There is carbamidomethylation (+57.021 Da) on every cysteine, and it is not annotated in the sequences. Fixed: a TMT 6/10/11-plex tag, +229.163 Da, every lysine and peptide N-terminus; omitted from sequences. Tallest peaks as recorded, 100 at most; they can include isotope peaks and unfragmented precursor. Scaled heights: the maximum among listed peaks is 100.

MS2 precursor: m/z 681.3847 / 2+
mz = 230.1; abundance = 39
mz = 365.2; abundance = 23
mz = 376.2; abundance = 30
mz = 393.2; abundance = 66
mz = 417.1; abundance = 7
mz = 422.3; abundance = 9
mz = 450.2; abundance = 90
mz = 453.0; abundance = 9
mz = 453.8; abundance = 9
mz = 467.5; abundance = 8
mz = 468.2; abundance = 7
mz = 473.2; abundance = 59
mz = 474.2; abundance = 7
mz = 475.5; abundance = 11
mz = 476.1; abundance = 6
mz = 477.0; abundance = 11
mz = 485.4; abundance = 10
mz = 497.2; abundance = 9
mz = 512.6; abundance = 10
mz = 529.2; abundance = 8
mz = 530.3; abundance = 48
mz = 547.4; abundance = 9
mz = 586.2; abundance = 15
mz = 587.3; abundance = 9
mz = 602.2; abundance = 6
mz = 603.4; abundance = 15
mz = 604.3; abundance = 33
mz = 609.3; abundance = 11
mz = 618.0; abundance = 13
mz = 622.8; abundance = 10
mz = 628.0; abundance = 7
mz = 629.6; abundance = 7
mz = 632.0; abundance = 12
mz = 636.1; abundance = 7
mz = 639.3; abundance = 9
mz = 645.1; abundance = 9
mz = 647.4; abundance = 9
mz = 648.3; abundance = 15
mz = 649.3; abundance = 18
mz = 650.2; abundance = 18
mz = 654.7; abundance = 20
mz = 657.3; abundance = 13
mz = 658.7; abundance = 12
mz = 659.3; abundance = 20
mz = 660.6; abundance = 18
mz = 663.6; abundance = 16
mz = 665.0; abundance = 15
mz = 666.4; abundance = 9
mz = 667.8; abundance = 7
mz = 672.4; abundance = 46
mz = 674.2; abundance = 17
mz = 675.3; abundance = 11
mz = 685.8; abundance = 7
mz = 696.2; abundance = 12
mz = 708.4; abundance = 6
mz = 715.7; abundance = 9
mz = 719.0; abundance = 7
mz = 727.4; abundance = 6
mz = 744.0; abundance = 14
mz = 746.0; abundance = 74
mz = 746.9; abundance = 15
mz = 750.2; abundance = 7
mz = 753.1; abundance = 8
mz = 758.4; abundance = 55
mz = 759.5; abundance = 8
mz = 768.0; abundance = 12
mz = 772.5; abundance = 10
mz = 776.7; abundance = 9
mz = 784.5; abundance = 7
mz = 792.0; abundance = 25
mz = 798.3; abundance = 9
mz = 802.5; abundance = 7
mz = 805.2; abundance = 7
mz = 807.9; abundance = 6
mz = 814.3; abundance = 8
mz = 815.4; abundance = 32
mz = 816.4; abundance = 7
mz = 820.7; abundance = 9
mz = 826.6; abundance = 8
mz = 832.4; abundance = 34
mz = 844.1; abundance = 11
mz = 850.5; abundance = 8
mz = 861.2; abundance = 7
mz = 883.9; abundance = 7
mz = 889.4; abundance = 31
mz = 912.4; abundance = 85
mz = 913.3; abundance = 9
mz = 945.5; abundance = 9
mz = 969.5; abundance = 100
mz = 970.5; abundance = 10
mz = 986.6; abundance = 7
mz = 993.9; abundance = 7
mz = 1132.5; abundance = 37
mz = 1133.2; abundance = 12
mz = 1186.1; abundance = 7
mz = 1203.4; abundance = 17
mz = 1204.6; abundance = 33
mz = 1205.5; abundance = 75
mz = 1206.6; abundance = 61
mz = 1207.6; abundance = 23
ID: YGPGPMGPK
Probability correct: 0.99
Modifications: only the fixed ones; Molecular formula: C57[13C]8H102N12[15N]2O15S; Theoretical neutral mass: 1360.7579 Da; Bonds covered: 7 of 8; Organism: Homo sapiens; Residues the ladder does not order: P5-M6
Peak identities: 365.2 is a1, 376.2 is y1, 393.2 is b1, 450.2 is b2, 473.2 is y2, 474.2 is y2 isotope, 485.4 is y8^2, 529.2 is b3-H2O, 530.3 is y3, 586.2 is b4-H2O, 604.3 is b4, 672.4 is precursor-H2O^2, 758.4 is y5, 759.5 is y5 isotope, 798.3 is y6-NH3, 814.3 is b6-H2O, 815.4 is y6, 816.4 is y6 isotope, 832.4 is b6, 889.4 is b7, 912.4 is y7, 913.3 is y7 isotope, 969.5 is y8, 970.5 is y8 isotope

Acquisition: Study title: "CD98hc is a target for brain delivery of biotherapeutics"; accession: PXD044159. The sample was sourced from Homo sapiens. Proteins were digested with trypsin. The measurements used Orbitrap Fusion as the mass spectrometer and CID for fragmentation. MS2 resolution: low (0.5 m/z tolerance).